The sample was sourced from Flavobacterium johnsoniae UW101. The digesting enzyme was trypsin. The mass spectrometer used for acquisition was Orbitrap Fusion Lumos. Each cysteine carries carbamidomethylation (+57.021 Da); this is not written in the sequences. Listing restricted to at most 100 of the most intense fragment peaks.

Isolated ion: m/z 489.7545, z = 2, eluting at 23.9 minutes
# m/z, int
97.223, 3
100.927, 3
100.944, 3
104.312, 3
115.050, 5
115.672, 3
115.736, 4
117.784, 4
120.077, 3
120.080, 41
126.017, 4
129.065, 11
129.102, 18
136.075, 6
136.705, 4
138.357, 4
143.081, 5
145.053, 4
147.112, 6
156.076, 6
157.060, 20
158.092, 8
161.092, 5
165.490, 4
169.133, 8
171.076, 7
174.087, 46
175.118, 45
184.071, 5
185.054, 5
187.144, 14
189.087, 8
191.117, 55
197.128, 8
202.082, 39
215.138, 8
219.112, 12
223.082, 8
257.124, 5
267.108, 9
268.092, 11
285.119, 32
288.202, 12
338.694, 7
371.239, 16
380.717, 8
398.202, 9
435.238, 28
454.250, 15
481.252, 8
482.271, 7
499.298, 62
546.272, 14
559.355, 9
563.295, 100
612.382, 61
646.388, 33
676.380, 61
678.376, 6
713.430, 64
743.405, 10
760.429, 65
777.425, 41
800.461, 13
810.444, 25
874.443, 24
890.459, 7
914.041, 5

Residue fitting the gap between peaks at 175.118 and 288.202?
Observed difference: 113.084. Matching residue: leucine or isoleucine (L/I). Residue mass: 113.084.

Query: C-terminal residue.
Arginine [R].

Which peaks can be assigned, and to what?
158.092 y_1-NH3 | 174.087 a_2 | 175.118 y_1 | 184.071 b_2-H2O | 185.054 b_2-NH3 | 202.082 b_2 | 285.119 b_3-H2O | 288.202 y_2 | 338.694 y_5++ | 371.239 y_3-CH4SO | 398.202 b_4-H2O | 435.238 y_3 | 499.298 y_4-CH4SO | 546.272 y_4-NH3 | 563.295 y_4 | 612.382 y_5-CH4SO | 676.380 y_5 | 713.430 y_6-CH4SO | 777.425 y_6 | 800.461 y_7-CH4SO

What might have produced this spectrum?
NSTIQM(ox)IR, 0.99

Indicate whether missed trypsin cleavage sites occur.
Zero.

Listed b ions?
b2.

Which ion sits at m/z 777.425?
m/z 777.425 corresponds to y_6, i.e. the last 6 residues (TIQMIR), charge 1+.